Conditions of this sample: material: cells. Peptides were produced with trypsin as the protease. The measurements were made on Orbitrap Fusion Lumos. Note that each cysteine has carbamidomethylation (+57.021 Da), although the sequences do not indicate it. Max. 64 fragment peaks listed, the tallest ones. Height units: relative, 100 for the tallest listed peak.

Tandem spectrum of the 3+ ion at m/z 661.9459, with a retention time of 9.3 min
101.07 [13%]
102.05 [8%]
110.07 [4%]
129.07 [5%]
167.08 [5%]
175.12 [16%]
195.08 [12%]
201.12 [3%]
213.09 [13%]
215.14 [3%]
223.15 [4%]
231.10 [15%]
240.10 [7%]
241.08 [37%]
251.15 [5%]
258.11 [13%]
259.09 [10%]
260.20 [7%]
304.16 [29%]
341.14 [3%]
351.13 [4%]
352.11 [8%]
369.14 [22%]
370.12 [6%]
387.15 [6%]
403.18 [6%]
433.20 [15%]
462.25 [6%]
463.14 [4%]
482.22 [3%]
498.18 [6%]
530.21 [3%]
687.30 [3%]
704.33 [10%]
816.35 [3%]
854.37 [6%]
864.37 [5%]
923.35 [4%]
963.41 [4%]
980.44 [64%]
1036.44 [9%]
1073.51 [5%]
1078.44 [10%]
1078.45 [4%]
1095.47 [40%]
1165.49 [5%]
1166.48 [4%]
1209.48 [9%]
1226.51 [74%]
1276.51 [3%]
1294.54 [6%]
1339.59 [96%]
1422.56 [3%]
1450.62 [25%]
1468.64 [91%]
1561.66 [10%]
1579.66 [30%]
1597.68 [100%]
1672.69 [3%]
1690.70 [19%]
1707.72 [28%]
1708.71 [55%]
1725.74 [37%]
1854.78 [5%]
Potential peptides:
1. EEQEELMDFERDEER - near certain
Modifications: none; Calculated monoisotopic mass: 1982.8164 Da
Peak annotations:
175.12 → y1 +R
304.16 → y2 +E
433.20 → y3 +E
704.33 → y5 +RD
980.44 → y7 +FE
1095.47 → y8 +D
1226.51 → y9 +M
1339.59 → y10 +L
1468.64 → y11 +E
1597.68 → y12 +E
1725.74 → y13 +Q
1854.78 → y14 +E
259.09 → b2 +EE
387.15 → b3 +Q
530.21 → y4-H2O
687.30 → y5-NH3
816.35 → y6-NH3
963.41 → y7-NH3
1078.44 → y8-NH3
1209.48 → y9-NH3
1450.62 → y11-H2O
1579.66 → y12-H2O
1707.72 → y13-H2O
1708.71 → y13-NH3
854.37 → y13-H2O 2+
241.08 → b2-H2O
369.14 → b3-H2O
370.12 → b3-NH3
498.18 → b4-H2O
102.05 → a1
231.10 → a2
240.10 → int. EQ-H2O
258.11 → int. EQ
101.07 → immonium Q